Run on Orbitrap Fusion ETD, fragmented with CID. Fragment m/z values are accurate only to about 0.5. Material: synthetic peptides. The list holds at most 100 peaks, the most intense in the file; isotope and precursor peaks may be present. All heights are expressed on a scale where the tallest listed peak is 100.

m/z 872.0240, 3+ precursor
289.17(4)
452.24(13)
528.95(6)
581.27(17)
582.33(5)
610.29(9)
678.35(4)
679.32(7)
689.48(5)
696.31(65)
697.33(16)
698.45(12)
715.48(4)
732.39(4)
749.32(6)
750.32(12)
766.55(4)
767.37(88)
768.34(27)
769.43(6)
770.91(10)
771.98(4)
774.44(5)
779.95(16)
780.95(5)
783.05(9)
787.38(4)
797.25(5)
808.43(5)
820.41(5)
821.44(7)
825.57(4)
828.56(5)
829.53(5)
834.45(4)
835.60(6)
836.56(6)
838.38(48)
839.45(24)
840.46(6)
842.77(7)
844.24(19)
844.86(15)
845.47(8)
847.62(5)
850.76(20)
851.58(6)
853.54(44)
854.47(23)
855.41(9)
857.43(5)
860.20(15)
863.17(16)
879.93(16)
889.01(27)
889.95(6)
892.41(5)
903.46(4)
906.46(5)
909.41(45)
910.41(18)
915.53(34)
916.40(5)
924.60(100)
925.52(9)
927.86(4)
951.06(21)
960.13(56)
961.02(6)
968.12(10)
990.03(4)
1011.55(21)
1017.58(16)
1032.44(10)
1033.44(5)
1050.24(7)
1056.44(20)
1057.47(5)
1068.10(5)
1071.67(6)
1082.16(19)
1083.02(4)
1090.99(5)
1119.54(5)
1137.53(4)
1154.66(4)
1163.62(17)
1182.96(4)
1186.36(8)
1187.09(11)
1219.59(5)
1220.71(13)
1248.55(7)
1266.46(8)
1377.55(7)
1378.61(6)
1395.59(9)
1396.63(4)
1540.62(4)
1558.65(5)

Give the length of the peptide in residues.
Its length is 21 residues.

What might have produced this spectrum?
1. ELDDYREESEEYM(+15.99)AAADEYNR (confidence 99%)

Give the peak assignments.
y2 289.17
y3 452.24
y4 581.27
y4 iso1 582.33
y10++ 610.29
y5-H2O 678.35
y5-NH3 679.32
y5 696.31
y5 iso1 697.33
y6-H2O 749.32
y6-NH3 750.32
y6 767.37
y6 iso1 768.34
b12-H2O++ 770.91
b12++ 779.95
y13++ 783.05
y7-H2O 820.41
y7 838.38
y7 iso1 839.45
b13-H2O++ 844.24
b13++ 853.54
b14-H2O++ 879.93
b14++ 889.01
y8-NH3 892.41
y8 909.41
y8 iso1 910.41
b15-H2O++ 915.53
b15++ 924.60
b16-H2O++ 951.06
b16++ 960.13
y16++ 990.03
b17++ 1017.58
b8-H2O 1032.44
y9 1056.44
y9 iso1 1057.47
y17++ 1071.67
b18++ 1082.16
b9-H2O 1119.54
b9 1137.53
b19++ 1163.62
y19++ 1186.36
y10 1219.59
b20++ 1220.71
b10-H2O 1248.55
b10 1266.46
b11-H2O 1377.55
b11-H2O iso1 1378.61
b11 1395.59
b11 iso1 1396.63
b12-H2O 1540.62
b12 1558.65

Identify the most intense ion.
At m/z 924.60: b15++, corresponding to the first 15 residues (ELDDYREESEEYMAA), charge 2+.

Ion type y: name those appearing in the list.
y2, y3, y4, y5, y6, y7, y8, y9, y10, y13, y16, y17 and y19.

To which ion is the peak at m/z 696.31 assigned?
At m/z 696.31: y5, corresponding to the last 5 residues (DEYNR), charge 1+.

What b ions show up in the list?
b9, b10, b11, b12, b13, b14, b15, b16, b17, b18, b19 and b20.